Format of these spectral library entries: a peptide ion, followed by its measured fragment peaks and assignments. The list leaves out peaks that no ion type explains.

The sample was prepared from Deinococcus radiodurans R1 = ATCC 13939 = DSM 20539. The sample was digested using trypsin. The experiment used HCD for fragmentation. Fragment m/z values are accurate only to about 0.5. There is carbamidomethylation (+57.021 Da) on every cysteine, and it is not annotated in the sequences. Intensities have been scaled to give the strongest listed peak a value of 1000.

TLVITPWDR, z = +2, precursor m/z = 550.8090
<pre>
175.2 157 <y1+>
187.2 1000 <a2+>
215.2 620 <b2+>
296.2 75 <b3-H2O+>
314.3 347 <b3+>
399.4 75 <a4+>
573.4 364 <y4+>
574.4 62 <y4+ M+1>
625.4 47 <b6+>
674.5 422 <y5+>
675.4 86 <y5+ M+1>
787.5 667 <y6+>
788.5 160 <y6+ M+1>
886.7 700 <y7+>
887.7 94 <y7+ M+1>
</pre>
Reliability: 99%

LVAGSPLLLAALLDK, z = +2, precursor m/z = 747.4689
<pre>
147.2 68 <y1+>
185.2 1000 <a2+>
213.3 521 <b2+>
262.2 170 <y2+>
284.2 128 <b3+>
324.4 94 <b4-NH3+>
375.3 101 <y3+>
410.5 194 <b5-H2O+>
428.3 96 <b5+>
488.4 77 <y4+>
534.0 115 <y10++>
559.4 88 <y5+>
630.5 219 <y6+>
631.5 116 <y6+ M+1>
723.5 65 <a8+>
743.6 169 <y7+>
744.5 105 <y7+ M+1>
856.7 207 <y8+>
969.7 85 <y9+>
1066.9 665 <y10+>
1068.0 295 <y10+ M+1>
1153.8 71 <y11+>
1210.9 196 <y12+>
1211.8 162 <y12+ M+1>
1282.0 546 <y13+>
1283.1 349 <y13+ M+1>
</pre>
Reliability: 99%

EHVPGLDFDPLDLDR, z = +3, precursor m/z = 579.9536
<pre>
175.2 86 <y1+>
267.1 337 <b2+>
348.3 98 <b3-H2O+>
364.8 208 <y6++>
366.3 506 <b3+>
367.4 80 <b3+ M+1>
403.3 216 <y3+>
518.4 478 <y4+>
520.4 78 <b5+>
544.4 141 <y9-H2O++>
631.5 240 <y5+>
633.5 148 <b6+>
728.5 1000 <y6+>
729.5 225 <y6+ M+1>
748.5 147 <b7+>
749.5 86 <b7+ M+1>
843.7 97 <y7+>
</pre>
Reliability: 99%